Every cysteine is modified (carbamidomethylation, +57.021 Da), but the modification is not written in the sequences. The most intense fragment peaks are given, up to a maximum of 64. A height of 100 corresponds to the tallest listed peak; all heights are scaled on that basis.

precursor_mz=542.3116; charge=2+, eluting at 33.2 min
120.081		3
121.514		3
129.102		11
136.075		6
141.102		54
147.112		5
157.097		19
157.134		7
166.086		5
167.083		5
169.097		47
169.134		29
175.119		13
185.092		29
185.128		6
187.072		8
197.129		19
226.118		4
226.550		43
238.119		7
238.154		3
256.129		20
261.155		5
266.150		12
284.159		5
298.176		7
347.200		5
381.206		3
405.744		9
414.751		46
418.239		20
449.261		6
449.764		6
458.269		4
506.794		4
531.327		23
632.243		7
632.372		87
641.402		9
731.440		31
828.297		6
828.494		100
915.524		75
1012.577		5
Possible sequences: {"APSPVTIAATR": "99%"}
Modifications: none | Elemental formula: C47H82N14O15 | Theoretical neutral mass: 1082.6084 Da | Mass error: +0.2 ppm | Share of listed intensity explained: 85% | Bonds covered: 9 of 10 | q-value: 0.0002 | Measured neutral mass: 1082.609 Da
Identified fragments: 141.10 a2; 157.10 int PS-28; 157.13 int IA-28; 167.08 int PS-18; 169.10 b2; 169.13 int PV-28; 175.12 y1; 185.09 int PS; 185.13 int IA; 197.13 int PV; 238.12 b3-18; 256.13 b3; 266.15 int SPV-18; 284.16 int SPV; 298.18 int PVT; 347.20 y3; 405.74 y8-18^2+; 414.75 y8^2+; 418.24 y4; 449.26 y9-18^2+; 449.76 y9-18^2+ isotope; 458.27 y9^2+; 506.79 y10^2+; 531.33 y5; 632.37 y6; 731.44 y7; 828.49 y8; 915.52 y9; 1012.58 y10

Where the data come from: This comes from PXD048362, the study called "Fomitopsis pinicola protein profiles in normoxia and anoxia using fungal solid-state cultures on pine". Sample species: Fomitopsis pinicola. Cleaved with trypsin. Acquisition was done on Orbitrap Exploris 480.